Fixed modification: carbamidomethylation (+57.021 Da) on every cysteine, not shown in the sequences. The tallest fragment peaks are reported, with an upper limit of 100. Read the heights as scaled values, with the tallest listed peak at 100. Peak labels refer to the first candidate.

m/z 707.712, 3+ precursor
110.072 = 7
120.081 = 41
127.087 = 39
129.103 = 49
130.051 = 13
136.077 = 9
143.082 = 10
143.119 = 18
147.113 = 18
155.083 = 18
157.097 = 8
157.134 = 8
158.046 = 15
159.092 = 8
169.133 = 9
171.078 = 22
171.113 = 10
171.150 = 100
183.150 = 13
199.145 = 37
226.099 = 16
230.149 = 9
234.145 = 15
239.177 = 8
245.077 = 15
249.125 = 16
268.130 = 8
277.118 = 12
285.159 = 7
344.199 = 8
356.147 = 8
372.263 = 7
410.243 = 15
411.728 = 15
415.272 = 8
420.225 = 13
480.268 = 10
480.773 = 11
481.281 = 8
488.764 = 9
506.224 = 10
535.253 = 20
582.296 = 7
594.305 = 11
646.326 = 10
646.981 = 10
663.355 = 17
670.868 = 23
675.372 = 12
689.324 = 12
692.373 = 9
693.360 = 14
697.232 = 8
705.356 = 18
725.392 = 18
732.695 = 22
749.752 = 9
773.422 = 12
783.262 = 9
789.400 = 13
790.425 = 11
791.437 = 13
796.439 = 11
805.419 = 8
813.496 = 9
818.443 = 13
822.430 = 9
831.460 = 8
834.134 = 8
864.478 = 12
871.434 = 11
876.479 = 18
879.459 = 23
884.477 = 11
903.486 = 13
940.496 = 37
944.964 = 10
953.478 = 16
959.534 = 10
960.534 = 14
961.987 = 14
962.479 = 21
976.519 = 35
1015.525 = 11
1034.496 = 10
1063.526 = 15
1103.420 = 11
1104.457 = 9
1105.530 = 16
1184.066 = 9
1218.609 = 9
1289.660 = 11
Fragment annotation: 147.113 (y1 +K); 234.145 (y2 +S); 420.225 (y3 +W); 535.253 (y4 +D); 268.130 (y4²⁺); 805.419 (y6 +VK(carb)); 1034.496 (y8 +DN); 1105.530 (y9 +A); 1218.609 (y10 +I); 1289.660 (y11 +A); 961.987 (y16²⁺); 199.145 (b2 +VV); 903.486 (b8); 129.103 (y1-H2O); 689.324 (y5-NH3); 953.478 (y16-NH3²⁺); 171.150 (a2); 506.224 (int(FEQT)); 120.081 (immonium F); 159.092 (immonium W)
Peptide call: VVFEQTKAIADNVK(carb)DWSK (confidence 0.75)
Neutral mass: 2120.114 Da

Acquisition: The study covers Anolis carolinensis and Pogona vitticeps. Recorded for this sample: material: back skin. The digestion used trypsin. Mass spectrometer: Orbitrap Exploris 480. Fragmentation method: HCD.